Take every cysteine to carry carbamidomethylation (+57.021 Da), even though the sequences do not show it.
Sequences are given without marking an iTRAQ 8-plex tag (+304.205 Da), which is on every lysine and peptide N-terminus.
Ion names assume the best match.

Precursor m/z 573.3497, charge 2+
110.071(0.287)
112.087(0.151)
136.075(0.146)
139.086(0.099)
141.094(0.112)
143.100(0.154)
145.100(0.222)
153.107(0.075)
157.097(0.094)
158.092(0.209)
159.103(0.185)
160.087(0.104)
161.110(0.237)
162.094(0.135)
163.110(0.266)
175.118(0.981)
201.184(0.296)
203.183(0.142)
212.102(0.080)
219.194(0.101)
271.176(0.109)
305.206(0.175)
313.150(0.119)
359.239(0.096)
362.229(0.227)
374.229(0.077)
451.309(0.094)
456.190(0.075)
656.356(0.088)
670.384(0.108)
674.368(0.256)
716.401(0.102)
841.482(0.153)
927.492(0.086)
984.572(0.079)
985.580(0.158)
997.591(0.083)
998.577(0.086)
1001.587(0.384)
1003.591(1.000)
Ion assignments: 175.118 is y1 +R, 359.239 is y3 +AI, 362.229 is b1 +G, 674.368 is b4 +PNT, 158.092 is y1-NH3, 271.176 is y2-NH3, 670.384 is y6-NH3, 656.356 is b4-H2O, 841.482 is b6-NH3, 313.150 is PNT internal, 112.087 is Imm-R-NH3
Ranking: {"GPNTIAIR": "98%"}
Modifications: only the fixed ones
Elemental formula: C43[13C]7H88N15[15N]O14
Monoisotopic mass: 1144.6871 Da
Intensity explained: 33%
Cleavages seen: 4 of 7
Precursor neutral mass: 1144.685 Da

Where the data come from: The sample originates from Phaeodactylum tricornutum. Sample details: material: cells. Peptides were produced with trypsin as the protease. The measurements were made on LTQ Orbitrap Velos.